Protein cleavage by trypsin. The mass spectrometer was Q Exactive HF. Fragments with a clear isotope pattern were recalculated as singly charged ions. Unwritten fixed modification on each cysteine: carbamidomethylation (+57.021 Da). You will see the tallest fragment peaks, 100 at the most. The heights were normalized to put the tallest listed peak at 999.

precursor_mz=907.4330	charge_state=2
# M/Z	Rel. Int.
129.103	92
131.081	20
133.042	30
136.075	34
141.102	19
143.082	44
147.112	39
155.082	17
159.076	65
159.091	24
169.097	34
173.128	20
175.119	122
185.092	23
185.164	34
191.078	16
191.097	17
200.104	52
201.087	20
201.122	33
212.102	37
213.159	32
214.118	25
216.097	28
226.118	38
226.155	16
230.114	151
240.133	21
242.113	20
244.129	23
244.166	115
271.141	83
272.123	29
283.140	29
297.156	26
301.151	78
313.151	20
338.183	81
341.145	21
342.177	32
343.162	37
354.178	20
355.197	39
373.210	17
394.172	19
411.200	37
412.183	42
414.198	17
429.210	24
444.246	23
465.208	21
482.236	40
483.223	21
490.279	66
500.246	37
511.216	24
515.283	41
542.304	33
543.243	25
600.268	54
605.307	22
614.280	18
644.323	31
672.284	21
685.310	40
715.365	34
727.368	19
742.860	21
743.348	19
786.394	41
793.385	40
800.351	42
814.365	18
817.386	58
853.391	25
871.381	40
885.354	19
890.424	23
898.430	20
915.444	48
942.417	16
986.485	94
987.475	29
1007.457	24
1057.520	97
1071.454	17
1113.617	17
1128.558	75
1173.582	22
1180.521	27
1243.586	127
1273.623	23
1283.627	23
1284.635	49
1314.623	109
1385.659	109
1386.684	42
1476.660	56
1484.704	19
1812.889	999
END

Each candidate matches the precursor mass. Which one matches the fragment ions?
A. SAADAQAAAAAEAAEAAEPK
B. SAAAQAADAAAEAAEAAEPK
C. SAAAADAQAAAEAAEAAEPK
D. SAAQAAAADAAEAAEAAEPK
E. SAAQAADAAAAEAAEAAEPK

Option B: SAAAQAADAAAEAAEAAEPK.

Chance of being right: 99%
Annotated peaks:
m/z 129.103: y1-H2O
m/z 131.081: a2
m/z 147.112: y1
m/z 159.076: b2
m/z 212.102: b3-H2O
m/z 214.118: internal AAA
m/z 226.155: y2-H2O
m/z 230.114: b3
m/z 244.166: y2
m/z 271.141: internal AAQ
m/z 272.123: internal AAE
m/z 283.140: b4-H2O
m/z 301.151: b4
m/z 342.177: internal AAAQ
m/z 343.162: internal AAAE
m/z 355.197: y3-H2O
m/z 373.210: y3
m/z 411.200: b5-H2O
m/z 412.183: b5-NH3
m/z 429.210: b5
m/z 444.246: y4
m/z 482.236: b6-H2O
m/z 483.223: b6-NH3
m/z 500.246: b6
m/z 515.283: y5
m/z 644.323: y6
m/z 715.365: y7
m/z 786.394: y8
m/z 898.430: precursor-H2O++
m/z 915.444: y9
m/z 986.485: y10
m/z 1057.520: y11
m/z 1128.558: y12
m/z 1243.586: y13
m/z 1314.623: y14
m/z 1385.659: y15